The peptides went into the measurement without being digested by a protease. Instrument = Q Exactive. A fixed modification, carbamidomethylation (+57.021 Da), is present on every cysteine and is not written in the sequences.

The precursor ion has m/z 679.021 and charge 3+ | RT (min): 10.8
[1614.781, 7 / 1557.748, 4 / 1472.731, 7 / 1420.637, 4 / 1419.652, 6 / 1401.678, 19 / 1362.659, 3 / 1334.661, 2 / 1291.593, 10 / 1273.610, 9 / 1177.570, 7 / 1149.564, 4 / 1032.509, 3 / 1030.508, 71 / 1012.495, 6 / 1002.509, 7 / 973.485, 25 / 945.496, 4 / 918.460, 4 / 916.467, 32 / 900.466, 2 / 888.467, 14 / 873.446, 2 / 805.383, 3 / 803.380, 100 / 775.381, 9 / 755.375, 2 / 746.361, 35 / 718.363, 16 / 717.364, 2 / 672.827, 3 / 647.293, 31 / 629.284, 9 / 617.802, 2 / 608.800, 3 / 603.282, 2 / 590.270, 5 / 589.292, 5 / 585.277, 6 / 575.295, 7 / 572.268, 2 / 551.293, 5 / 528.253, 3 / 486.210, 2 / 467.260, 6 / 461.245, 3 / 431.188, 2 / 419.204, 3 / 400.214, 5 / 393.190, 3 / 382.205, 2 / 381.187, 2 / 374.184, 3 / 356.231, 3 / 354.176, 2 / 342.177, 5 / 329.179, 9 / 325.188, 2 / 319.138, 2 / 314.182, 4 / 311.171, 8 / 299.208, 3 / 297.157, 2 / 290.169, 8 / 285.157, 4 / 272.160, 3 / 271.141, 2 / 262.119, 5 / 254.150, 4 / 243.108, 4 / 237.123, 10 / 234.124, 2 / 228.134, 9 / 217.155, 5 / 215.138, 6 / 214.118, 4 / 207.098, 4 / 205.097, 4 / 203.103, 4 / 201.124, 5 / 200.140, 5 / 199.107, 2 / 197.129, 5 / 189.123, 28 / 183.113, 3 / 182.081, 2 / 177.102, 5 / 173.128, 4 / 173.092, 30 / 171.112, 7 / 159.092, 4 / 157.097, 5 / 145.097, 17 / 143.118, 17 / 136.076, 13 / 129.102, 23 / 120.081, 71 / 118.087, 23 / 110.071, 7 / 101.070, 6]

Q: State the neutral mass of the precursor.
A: The m/z less the proton mass (1.00728), all multiplied by 3, is 2034.041 Da.

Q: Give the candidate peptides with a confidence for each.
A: RGSMGTGVGLGGFGGAGVGGITAV
Reliability: confident, 99%

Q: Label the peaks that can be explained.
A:
mz,ion
118.09,y1
120.08,imm F
129.10,internal GV-CO
145.10,internal TA-CO
157.10,internal GV
171.11,y2-H2O
173.09,internal TA
177.10,internal GF-CO
189.12,y2
197.13,internal IT-H2O
205.10,internal GF
214.12,internal GVG
215.14,internal IT
228.13,internal GLG
243.11,internal GGAG
262.12,internal GGF
271.14,internal GVGG
272.16,y3-H2O
285.16,internal GLGG
290.17,y3
319.14,internal GGFG
329.18,internal GGIT
393.19,b9-H2O++
589.29,b13++
590.27,b6
608.80,b14-H2O++
617.80,b14++
629.28,b7-H2O
647.29,b7
672.83,b16-H2O++
718.36,a8
746.36,b8
775.38,a9
803.38,b9
873.45,b21++
888.47,a10
916.47,b10
945.50,a11
973.49,b11
1002.51,a12
1012.50,b12-H2O
1030.51,b12
1177.57,b13
1273.61,b15-H2O
1334.66,a16
1362.66,b16
1401.68,b17-H2O
1557.75,b19-H2O
1614.78,b20-H2O